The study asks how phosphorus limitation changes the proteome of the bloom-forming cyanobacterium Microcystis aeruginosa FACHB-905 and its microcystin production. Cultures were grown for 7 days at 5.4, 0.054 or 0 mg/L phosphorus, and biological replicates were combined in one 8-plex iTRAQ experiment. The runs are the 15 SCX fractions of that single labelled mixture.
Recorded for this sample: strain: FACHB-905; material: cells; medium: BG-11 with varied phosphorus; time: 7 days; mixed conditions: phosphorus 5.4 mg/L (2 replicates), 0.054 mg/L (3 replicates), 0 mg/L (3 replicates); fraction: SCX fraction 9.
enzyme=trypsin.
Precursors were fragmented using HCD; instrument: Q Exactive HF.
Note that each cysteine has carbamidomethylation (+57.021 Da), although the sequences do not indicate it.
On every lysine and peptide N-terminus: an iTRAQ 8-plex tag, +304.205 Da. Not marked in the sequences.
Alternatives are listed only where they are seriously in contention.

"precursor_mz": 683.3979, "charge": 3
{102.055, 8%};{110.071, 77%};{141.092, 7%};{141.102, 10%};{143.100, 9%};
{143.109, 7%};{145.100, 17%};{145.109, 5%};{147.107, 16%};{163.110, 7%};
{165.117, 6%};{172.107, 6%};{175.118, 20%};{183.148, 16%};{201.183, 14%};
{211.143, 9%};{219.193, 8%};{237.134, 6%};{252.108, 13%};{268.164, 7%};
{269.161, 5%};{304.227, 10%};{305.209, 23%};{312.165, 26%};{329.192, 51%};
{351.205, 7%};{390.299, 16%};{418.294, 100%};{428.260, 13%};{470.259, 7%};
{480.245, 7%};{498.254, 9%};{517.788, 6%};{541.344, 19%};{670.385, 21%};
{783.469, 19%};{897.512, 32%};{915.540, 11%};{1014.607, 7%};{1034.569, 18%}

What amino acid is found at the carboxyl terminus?
That is arginine (R).

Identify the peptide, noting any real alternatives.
{"IPLGTEVHNIELVPGR": "99%"}

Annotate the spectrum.
- 175.12: y1
- 329.19: y3
- 428.26: y4
- 541.34: y5
- 670.39: y6
- 783.47: y7
- 897.51: y8
- 1034.57: y9
- 517.79: y9(2+)
- 418.29: b1
- 915.54: b6
- 1014.61: b7
- 312.17: y3-NH3
- 390.30: a1
- 183.15: internal PL-CO
- 211.14: internal PL
- 237.13: internal VH
- 252.11: internal HN
- 268.16: internal PLG
- 470.26: internal NIEL
- 498.25: internal PLGTE
- 102.06: immonium E
- 110.07: immonium H
- 305.21: whole tag

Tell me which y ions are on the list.
y1, y3, y4, y5, y6, y7, y8 and y9.